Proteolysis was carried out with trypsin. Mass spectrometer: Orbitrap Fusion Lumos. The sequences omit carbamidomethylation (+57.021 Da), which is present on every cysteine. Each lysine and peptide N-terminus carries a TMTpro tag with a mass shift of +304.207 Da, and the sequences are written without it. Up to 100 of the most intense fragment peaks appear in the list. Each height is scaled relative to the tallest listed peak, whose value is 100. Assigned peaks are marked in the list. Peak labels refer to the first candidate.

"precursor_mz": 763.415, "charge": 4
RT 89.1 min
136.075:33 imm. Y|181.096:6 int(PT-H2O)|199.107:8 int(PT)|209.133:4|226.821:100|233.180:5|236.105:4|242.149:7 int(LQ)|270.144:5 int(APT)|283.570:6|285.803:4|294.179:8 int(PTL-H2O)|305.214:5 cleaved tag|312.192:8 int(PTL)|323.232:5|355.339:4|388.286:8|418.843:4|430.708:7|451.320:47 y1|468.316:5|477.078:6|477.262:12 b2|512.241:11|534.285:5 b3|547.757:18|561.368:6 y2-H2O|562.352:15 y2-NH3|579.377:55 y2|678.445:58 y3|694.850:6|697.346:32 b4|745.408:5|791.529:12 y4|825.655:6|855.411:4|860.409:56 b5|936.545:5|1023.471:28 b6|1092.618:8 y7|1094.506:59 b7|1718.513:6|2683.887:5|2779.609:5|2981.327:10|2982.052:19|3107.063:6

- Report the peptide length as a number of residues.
  Number of residues: 23.

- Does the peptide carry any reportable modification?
  Yes, it is modified: deamidation on N2.

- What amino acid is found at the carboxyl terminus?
  The residue is lysine (K).

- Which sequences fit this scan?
    GN(deam)GYYYAPTLLAGALQDDAIVQK: 0.98

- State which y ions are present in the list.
  y1, y2, y3, y4 and y7.

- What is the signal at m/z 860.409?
  m/z 860.409 = b5; the first 5 residues (GNGYY), charge 1+.